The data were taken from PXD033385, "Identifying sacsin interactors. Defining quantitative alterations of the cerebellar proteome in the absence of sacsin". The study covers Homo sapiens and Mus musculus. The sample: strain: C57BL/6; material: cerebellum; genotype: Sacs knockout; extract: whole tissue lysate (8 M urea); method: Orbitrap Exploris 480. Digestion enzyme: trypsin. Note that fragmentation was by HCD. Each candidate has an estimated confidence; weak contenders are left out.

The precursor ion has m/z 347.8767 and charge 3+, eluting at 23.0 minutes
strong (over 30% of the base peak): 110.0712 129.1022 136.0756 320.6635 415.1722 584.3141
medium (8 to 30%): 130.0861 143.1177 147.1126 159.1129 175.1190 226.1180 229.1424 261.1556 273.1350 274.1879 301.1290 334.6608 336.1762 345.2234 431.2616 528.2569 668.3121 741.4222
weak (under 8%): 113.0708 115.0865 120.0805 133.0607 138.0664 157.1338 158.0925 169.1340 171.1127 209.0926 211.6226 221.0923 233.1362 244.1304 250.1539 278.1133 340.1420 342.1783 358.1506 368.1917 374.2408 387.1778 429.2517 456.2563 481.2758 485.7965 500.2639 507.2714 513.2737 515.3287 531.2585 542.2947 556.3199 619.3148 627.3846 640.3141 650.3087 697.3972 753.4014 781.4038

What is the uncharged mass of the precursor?
The expression (m/z − 1.00728) × 3 evaluates to 1040.608 Da.

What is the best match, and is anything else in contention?
AIRDAGLAVR, probability 0.85; or ALRDAGLAVR, probability 0.15

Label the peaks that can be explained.
157.13 -> a2 | 158.09 -> y1-17 | 175.12 -> y1 | 274.19 -> y2 | 345.22 -> y3 | 429.25 -> y8^2 | 456.26 -> b4 | 485.80 -> y9^2 | 515.33 -> y5 | 556.32 -> a6 | 584.31 -> b6 | 697.40 -> b7

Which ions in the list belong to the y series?
y1, y2, y3, y5, y8 and y9.

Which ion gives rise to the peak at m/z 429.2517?
The ion y8^2 accounts for m/z 429.2517: the last 8 residues (RDAGLAVR), charge 2+.

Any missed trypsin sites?
Missed after R3; count 1.

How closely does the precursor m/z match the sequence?
m/z (calc) = 347.8770; error = -0.8 ppm.